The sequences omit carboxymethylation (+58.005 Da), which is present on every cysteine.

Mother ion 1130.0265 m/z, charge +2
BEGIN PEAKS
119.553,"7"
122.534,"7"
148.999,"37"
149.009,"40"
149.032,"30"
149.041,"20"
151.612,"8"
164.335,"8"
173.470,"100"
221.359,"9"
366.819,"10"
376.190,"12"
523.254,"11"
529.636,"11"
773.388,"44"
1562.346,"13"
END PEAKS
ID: DFLFVNTEDEYIPDAESVR [low]
Fragment matches: y7 = 773.388, b3 = 376.190, b4 = 523.254

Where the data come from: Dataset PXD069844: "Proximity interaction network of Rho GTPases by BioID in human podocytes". Sample: Homo sapiens. The sample: material: immortalized podocytes, streptavidin pulldown; treatment: BioID bait Rac1; genotype: wild type. Protease: trypsin. Instrument used: Orbitrap Fusion.